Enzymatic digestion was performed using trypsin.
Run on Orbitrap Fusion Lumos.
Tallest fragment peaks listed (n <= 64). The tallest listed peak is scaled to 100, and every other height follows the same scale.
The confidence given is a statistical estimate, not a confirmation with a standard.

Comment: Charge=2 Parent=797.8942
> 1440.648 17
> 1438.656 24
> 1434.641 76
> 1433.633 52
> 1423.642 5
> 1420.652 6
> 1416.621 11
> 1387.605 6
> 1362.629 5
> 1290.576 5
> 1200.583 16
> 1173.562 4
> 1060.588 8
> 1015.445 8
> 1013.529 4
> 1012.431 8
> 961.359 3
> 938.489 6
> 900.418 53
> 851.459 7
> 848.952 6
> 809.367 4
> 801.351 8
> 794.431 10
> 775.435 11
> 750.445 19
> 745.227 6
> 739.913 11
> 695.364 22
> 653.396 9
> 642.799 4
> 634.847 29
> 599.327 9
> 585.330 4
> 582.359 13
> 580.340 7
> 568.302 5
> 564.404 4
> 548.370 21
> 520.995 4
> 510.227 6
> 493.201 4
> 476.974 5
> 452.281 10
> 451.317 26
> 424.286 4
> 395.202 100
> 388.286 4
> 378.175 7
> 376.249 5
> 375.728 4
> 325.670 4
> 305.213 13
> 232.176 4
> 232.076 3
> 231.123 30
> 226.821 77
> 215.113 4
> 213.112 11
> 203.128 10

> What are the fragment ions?
395.202: y3 +YGR | 510.227: y4 +D | 801.351: y7 +GSF | 900.418: y8 +V | 1015.445: y9 +D | 452.281: b1 +[TMTpro]-F | 580.340: b2 +Q | 695.364: b3 +D | 794.431: b4 +V | 851.459: b5 +G | 938.489: b6 +S | 1200.583: b8 +FD | 1420.652: b10 +YG | 215.113: y2-NH3 | 378.175: y3-NH3 | 493.201: y4-NH3 | 424.286: a1 | 305.213: tag ion

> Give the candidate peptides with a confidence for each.
[TMTpro]-FQDVGSFDYGR
Match probability: 99%

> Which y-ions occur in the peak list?
y3, y4, y7, y8 and y9.